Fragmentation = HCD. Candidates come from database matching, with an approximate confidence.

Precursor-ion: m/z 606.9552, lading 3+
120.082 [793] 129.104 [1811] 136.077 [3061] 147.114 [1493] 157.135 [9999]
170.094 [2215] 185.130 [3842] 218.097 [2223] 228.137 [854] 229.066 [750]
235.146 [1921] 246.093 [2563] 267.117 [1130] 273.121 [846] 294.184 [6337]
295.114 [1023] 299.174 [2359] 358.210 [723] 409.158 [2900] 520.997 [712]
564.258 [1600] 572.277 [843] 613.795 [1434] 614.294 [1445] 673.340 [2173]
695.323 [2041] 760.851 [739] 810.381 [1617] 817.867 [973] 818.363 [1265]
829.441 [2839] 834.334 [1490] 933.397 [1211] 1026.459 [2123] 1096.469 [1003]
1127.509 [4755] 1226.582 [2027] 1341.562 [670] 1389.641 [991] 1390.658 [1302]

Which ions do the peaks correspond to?
imm(F) 120.082
y1-H2O 129.104
imm(Y) 136.077
y1 147.114
a2 157.135
b2 185.130
int(NM-CO) 218.097
int(LN) 228.137
int(NM) 246.093
int(MY-CO) 267.117
y2 294.184
int(MY) 295.114
b3 299.174
int(NMY) 409.158
y9++ 564.258
y4 572.277
y10++ 613.795
y10++ isotope 614.294
y11++ 695.323
y12++ 760.851
y6 810.381
y13++ 817.867
y13++ isotope 818.363
y8 1026.459
y9 1127.509
y10 1226.582
y11 1389.641

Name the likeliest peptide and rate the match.
1. ALNMYVTSEHTYDFK (99%)